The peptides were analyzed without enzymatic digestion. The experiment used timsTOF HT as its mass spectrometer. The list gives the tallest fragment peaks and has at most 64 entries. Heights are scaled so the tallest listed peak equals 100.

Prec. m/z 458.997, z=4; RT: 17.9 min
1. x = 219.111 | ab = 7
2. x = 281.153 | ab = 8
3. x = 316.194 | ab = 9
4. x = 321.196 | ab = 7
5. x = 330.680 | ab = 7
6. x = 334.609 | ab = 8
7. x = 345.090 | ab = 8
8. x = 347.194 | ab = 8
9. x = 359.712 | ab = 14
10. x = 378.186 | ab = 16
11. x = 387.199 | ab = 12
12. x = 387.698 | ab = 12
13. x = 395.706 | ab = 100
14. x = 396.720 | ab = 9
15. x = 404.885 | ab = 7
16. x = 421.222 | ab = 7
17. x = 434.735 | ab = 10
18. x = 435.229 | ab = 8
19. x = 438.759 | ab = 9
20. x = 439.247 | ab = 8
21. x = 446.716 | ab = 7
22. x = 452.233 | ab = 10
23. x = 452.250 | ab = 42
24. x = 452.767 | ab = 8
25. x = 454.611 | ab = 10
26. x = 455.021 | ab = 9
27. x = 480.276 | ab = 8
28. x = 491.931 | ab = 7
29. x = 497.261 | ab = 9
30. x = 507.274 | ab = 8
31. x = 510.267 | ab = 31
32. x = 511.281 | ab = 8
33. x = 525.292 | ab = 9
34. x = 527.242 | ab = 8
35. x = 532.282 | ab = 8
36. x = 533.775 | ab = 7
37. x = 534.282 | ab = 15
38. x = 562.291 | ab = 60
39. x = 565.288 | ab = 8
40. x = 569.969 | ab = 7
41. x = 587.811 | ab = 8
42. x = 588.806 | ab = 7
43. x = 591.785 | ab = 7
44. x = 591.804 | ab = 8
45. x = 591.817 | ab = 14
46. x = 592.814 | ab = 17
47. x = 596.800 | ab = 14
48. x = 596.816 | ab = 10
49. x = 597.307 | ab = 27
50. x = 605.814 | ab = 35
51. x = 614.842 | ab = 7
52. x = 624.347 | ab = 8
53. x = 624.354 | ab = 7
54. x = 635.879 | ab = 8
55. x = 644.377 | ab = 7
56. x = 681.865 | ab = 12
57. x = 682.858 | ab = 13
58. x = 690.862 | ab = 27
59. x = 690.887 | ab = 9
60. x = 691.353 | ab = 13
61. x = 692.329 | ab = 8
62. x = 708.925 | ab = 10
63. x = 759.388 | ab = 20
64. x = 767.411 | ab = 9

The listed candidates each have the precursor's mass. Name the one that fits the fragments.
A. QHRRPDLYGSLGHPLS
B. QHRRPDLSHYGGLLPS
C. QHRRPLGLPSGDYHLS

Pick A, QHRRPDLYGSLGHPLS. Matched b and y ions: 9 for A, 3 for B and 0 for C.

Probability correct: 99%
Marked peaks: 281.153 (b4-NH3^2), 387.199 (b6-NH3^2), 395.706 (b6^2), 435.229 (y4-H2O), 452.250 (b7^2), 510.267 (y5), 525.292 (RRPD internal), 533.775 (b8^2), 562.291 (b9^2), 596.800 (b10-H2O^2), 605.814 (b10^2), 681.865 (b12-H2O^2), 690.862 (b12^2), 759.388 (b13^2), 767.411 (y8)